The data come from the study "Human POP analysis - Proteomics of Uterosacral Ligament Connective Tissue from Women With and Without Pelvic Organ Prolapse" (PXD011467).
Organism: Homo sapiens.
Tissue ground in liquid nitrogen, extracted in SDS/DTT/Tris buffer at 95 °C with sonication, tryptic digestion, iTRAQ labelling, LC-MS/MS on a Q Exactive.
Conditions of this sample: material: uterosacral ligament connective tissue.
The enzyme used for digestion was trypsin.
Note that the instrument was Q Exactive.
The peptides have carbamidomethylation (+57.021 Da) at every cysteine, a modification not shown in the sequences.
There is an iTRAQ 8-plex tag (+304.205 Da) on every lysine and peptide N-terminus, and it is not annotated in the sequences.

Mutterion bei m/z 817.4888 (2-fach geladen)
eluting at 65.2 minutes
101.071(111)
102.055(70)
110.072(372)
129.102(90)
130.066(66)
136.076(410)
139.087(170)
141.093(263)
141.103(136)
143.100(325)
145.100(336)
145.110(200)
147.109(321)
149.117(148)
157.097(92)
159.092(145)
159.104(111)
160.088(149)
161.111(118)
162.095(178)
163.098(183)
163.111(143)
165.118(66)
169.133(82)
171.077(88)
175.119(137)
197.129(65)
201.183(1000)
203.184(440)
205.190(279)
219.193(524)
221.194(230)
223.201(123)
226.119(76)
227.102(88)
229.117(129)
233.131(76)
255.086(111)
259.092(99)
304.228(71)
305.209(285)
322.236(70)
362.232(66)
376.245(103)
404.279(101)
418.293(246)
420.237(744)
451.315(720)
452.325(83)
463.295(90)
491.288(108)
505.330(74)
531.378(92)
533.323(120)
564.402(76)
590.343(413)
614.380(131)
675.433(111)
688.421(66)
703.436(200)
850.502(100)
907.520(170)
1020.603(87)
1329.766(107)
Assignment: DLGIFGLYK
Chance of being right: 99%
Could also be: none found
Monoisotopic mass: 1632.9701 Da
Mass error: -4.3 ppm
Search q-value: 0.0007
Source protein: Electrogenic aspartate/glutamate antiporter SLC25A12, mitochondrial (SLC25A12, O75746)
Protein positions: 474-482
Species: Homo sapiens
Neutral mass: 1632.963 Da
Order not fixed by the main ion series: none
Ions assigned:
  136.08 Imm-Y
  420.24 b1
  451.32 y1
  505.33 a2
  533.32 b2
  590.34 b3
  614.38 y2
  675.43 a4
  703.44 b4
  850.50 b5
  907.52 b6
  1020.60 b7